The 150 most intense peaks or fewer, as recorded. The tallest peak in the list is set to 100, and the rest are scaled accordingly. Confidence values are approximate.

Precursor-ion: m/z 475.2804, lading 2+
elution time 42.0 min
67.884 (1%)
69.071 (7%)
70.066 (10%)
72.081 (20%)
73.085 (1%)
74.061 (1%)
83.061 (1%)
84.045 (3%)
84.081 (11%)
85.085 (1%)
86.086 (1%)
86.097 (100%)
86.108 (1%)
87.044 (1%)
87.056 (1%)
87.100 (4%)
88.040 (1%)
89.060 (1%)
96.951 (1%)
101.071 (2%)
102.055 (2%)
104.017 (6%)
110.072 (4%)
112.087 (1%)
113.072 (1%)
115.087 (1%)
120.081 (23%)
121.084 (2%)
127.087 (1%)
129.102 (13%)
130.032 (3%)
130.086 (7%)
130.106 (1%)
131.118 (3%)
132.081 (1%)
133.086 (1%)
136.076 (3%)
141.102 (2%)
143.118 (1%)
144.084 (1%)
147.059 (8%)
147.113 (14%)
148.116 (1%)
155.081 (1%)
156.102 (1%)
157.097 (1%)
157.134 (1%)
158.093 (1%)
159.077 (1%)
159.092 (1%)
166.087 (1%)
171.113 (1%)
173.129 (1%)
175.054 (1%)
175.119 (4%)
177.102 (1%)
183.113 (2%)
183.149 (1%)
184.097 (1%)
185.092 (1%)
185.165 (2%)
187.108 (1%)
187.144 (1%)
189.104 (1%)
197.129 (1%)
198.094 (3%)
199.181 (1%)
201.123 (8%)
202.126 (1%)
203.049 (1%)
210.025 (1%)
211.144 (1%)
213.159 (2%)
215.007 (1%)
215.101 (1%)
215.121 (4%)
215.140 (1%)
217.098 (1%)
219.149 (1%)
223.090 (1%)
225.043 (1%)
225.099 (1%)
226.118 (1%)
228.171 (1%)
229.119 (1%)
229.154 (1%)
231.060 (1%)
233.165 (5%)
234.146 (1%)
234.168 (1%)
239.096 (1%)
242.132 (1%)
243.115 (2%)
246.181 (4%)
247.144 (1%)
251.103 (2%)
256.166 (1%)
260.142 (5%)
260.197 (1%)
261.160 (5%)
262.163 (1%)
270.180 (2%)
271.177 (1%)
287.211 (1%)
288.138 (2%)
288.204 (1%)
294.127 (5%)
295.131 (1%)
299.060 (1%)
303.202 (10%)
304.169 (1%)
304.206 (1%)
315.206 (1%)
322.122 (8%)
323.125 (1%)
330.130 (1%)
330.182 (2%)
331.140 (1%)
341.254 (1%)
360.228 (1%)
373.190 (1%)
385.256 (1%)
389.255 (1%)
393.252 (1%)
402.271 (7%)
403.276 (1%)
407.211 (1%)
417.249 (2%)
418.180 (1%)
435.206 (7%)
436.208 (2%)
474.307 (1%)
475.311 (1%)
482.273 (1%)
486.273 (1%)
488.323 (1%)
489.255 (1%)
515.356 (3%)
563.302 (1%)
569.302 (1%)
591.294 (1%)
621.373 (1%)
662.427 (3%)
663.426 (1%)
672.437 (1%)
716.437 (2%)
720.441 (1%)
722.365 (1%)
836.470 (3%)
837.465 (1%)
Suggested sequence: IC(+71.04)FLVGVK
Probability: 0.90
Other candidates: -
Chemical formula: C45H76N10O10S
Monoisotopic mass: 948.5467 Da
Mass error: -0.4 ppm
Explained intensity: 66%
Bond coverage: 7 of 7
Precursor neutral mass: 948.546 Da
Order not shown by the fragments: none
Interpreted peaks: 86.097 [immonium L/I], 120.081 [immonium F], 72.081 [immonium V], 147.113 [y1], 129.102 [y1-H2O], 84.081 [immonium K-NH3], 303.202 [y3], 322.122 [int. C(+71.04)F], 435.206 [b3], 130.086 [y1-NH3], 402.271 [y4], 260.142 [a2], 294.127 [int. C(+71.04)F-CO], 261.160 [int. FL], 233.165 [int. FL-CO], 246.181 [y2], 662.427 [y6], 836.470 [y7], 515.356 [y5], 417.249 [int. FLVG], 288.138 [b2], 213.159 [int. LV], 436.208 [b3 M+1], 185.165 [int. LV-CO], 121.084 [immonium F M+1], 270.180 [int. LVG], 228.171 [y2-H2O], 157.097 [int. VG], 304.206 [y3 M+1], 403.276 [y4 M+1], 229.154 [y2-NH3], 256.166 [int. VGV], 323.125 [int. C(+71.04)F M+1], 663.426 [y6 M+1], 73.085 [immonium V M+1], 130.106 [y1-H2O M+1], 407.211 [a3], 234.168 [int. FL-CO M+1], 295.131 [int. C(+71.04)F-CO M+1], 360.228 [int. FLV], 262.163 [int. FL M+1], 148.116 [y1 M+1], 85.085 [immonium K-NH3 M+1]

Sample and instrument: Peptides were generated by digestion with trypsin. Ions fragmented via HCD.